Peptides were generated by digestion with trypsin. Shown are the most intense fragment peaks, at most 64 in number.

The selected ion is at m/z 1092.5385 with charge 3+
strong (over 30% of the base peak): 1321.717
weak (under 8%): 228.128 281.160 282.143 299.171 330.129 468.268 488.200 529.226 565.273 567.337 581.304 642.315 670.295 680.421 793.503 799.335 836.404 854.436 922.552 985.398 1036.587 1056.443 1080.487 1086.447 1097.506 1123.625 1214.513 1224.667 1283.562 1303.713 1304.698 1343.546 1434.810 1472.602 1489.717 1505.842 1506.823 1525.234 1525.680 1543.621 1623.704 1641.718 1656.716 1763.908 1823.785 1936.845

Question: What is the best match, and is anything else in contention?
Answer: QVAPGQSWNEGETQEEAIPTSNEIIVGHVR
Assignment confidence: high, 99%

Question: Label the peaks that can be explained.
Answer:
y12	1321.72
b3	299.17
y13	1434.81
y4	468.27
y6	680.42
y5	567.34
y10	1123.63
y7	793.50
y12-NH3	1304.70
b3-H2O	281.16
y9	1036.59
b12	1283.56
y11	1224.67
y14	1505.84
int(PTSNE)	529.23
b3-NH3	282.14
b6	581.30
b15	1641.72
b10	1097.51
int(EEA)	330.13
b17-H2O	1823.79
y12-H2O	1303.71
int(PGQSWN)	670.30
b10-NH3	1080.49
y16	1763.91
int(ETQE)	488.20
y8	922.55
b15-H2O	1623.70
b8-H2O	836.40
b18-H2O	1936.85

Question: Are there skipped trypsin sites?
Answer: Missed cleavages: none.